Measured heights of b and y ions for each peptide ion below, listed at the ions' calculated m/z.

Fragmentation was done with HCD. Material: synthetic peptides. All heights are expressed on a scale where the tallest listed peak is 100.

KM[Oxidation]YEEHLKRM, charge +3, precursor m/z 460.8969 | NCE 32
547.338(100) (y4)
553.277(98) (y8++)
626.794(74) (y9++)
434.254(67) (y3)
342.702(41) (y5++)
684.397(33) (y5)
407.224(29) (y6++)
813.440(25) (y6)
942.483(21) (y7)
697.286(19) (b5)
471.745(19) (y7++)
417.676(16) (b6++)
306.159(16) (y2)
274.173(6) (y4++)
834.345(6) (b6)
1105.546(5) (y8)
439.201(3) (b3)
150.058(3) (y1)
276.138(2) (b2)

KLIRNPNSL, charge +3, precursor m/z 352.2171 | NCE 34
132.102(100) (y1)
313.211(60) (b5++)
361.737(59) (b6++)
219.134(40) (y2)
418.759(31) (b7++)
625.414(24) (b5)
242.186(17) (b2)
462.275(11) (b8++)
256.189(10) (b4++)
836.510(7) (b7)
511.371(5) (b4)
355.270(4) (b3)
333.177(2) (y3)

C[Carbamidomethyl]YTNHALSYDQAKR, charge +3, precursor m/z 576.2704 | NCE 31
867.432(100) (y7)
702.355(86) (y12++)
617.337(61) (y5)
338.629(58) (b5++)
980.516(55) (y8)
502.310(55) (y4)
780.400(43) (y6)
175.119(42) (y1)
594.810(40) (y10++)
374.148(34) (b6++)
374.251(31) (y3)
783.887(29) (y13++)
324.101(27) (b2)
1051.553(24) (y9)
747.288(22) (b6)
526.280(19) (y9++)
434.220(18) (y7++)
651.831(10) (y11++)
860.372(8) (b7)
390.704(8) (y6++)
309.172(8) (y5++)
303.214(7) (y2)
251.658(6) (y4++)
425.149(5) (b3)

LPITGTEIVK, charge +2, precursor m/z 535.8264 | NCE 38
211.144(100) (b2)
860.509(86) (y8)
147.113(38) (y1)
747.425(34) (y7)
246.181(21) (y2)
324.228(14) (b3)
359.265(14) (y3)
712.388(6) (b7)

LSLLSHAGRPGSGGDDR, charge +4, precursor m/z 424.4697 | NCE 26
527.929(100) (y16+++)
634.790(47) (y13++)
498.918(39) (y15+++)
522.745(33) (y11++)
461.224(29) (y14+++)
423.529(27) (y13+++)
290.146(26) (y2)
691.332(23) (y14++)
591.274(22) (y12++)
201.123(20) (b2)
394.518(18) (y12+++)
487.226(14) (y10++)
175.119(8) (y1)
314.207(4) (b3)
760.322(3) (y8)
380.665(1) (y8++)
519.216(1) (y5)
651.382(1) (b6)

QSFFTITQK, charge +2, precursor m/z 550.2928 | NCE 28
590.351(100) (y5)
376.219(59) (y3)
737.419(59) (y6)
884.488(40) (y7)
489.303(37) (y4)
147.113(17) (y1)
216.098(17) (b2)
971.520(16) (y8)
275.171(13) (y2)
363.166(8) (b3)
369.213(7) (y6++)
442.747(4) (y7++)
510.235(1) (b4)
611.282(1) (b5)
486.263(1) (y8++)
295.679(1) (y5++)

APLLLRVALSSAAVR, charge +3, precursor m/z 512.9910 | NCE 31
684.938(100) (y13++)
628.396(85) (y12++)
571.854(38) (y11++)
590.326(22) (y6)
733.464(20) (y14++)
169.097(19) (b2)
503.294(12) (y5)
382.263(11) (b7++)
416.262(8) (y4)
282.181(8) (b3)
703.410(7) (y7)
515.312(7) (y10++)
417.782(6) (b8++)
345.224(6) (y3)
175.119(5) (y1)
834.556(4) (b8)
332.729(3) (b6++)
763.519(3) (b7)
395.265(3) (b4)
774.447(2) (y8)
295.666(2) (y6++)
474.324(2) (b9++)
947.640(2) (b9)
873.515(1) (y9)
252.150(1) (y5++)
274.187(1) (y2)
664.450(1) (b6)
352.208(1) (y7++)
596.874(1) (b12++)
561.356(1) (b11++)
1034.672(1) (b10)
508.349(1) (b5)
208.634(1) (y4++)
517.840(1) (b10++)
1121.704(1) (b11)

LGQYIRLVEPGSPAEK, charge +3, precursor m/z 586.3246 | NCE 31
685.352(100) (y7)
822.441(90) (y15++)
729.901(57) (y13++)
444.245(46) (y4)
343.179(42) (y7++)
648.370(23) (y12++)
793.930(23) (y14++)
1072.615(22) (b9)
814.394(21) (y8)
588.299(19) (y6)
171.113(17) (b2)
299.171(15) (b3)
844.504(15) (b7)
731.420(13) (b6)
943.572(12) (b8)
591.828(12) (y11++)
366.214(11) (b6++)
147.113(11) (y1)
531.277(9) (y5)
276.155(9) (y2)
422.756(6) (b7++)
657.364(4) (b12++)
462.235(3) (b4)
913.463(3) (y9)
347.193(3) (y3)
1182.648(2) (y11)
1313.721(2) (b12)
1026.547(2) (y10)
1295.732(1) (y12)
472.290(1) (b8++)
536.811(1) (b9++)

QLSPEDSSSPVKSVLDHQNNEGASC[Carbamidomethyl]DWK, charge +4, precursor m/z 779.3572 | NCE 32
333.192(100) (y2)
930.402(57) (y16++)
929.416(57) (y25+++)
242.150(53) (b2)
823.340(42) (y7)
958.426(35) (y26+++)
1180.469(27) (y10)
147.113(26) (y1)
329.182(25) (b3)
1092.511(24) (y19++)
854.050(24) (y23+++)
695.282(21) (y5)
723.297(21) (y12++)
815.708(18) (y22+++)
897.065(18) (y24+++)
994.450(17) (y17++)
931.400(17) (b9)
1066.426(15) (y9)
728.676(13) (y19+++)
766.319(12) (y6)
837.352(11) (y14++)
608.250(10) (y4)
448.219(9) (y3)
1179.543(7) (y21++)
1280.572(7) (y23++)
1136.027(7) (y20++)
886.886(7) (y15++)
1445.586(7) (y12)
1308.527(6) (y11)
602.967(6) (b17+++)
757.687(5) (y20+++)
1223.059(5) (y22++)
780.810(5) (y13++)
786.698(4) (y21+++)
654.767(3) (y11++)
1342.649(3) (b13)
1127.521(3) (b11)
903.947(2) (b17++)
1345.093(2) (y24++)
671.828(2) (b13++)

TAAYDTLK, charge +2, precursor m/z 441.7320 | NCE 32
173.092(100) (b2)
710.372(89) (y6)
639.335(32) (y5)
361.245(31) (y3)
260.197(22) (y2)
476.271(22) (y4)
781.409(22) (y7)
147.113(20) (y1)
244.129(10) (b3)
522.219(3) (b5)
320.171(2) (y5++)
355.690(1) (y6++)
391.208(1) (y7++)
623.267(1) (b6)

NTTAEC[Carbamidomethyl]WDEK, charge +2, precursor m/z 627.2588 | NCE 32
1038.420(100) (y8)
937.372(95) (y7)
866.335(62) (y6)
737.292(57) (y5)
216.098(56) (b2)
276.155(32) (y2)
577.262(28) (y4)
391.182(26) (y3)
147.113(15) (y1)
1139.467(5) (y9)
317.146(3) (b3)
433.671(2) (y6++)
469.190(2) (y7++)

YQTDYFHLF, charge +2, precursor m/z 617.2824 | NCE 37
416.229(100) (y3)
292.129(74) (b2)
279.170(24) (y2)
942.436(24) (y7)
166.086(21) (y1)
726.361(18) (y5)
841.388(15) (y6)
508.204(9) (b4)
393.177(7) (b3)

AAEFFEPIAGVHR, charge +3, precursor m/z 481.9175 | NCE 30
749.442(100) (y7)
375.224(85) (y7++)
539.305(82) (y5)
143.081(44) (b2)
468.268(40) (y4)
272.124(19) (b3)
878.484(17) (y8)
652.389(14) (y6)
175.119(14) (y1)
312.178(11) (y2)
270.156(8) (y5++)
1025.553(8) (y9)
695.304(7) (b6)
513.280(5) (y9++)
419.193(5) (b4)
586.814(5) (y10++)
411.246(5) (y3)
439.746(4) (y8++)
234.638(3) (y4++)
566.261(3) (b5)
326.698(2) (y6++)
792.356(2) (b7)
651.336(2) (y11++)
156.593(1) (y2++)
206.127(1) (y3++)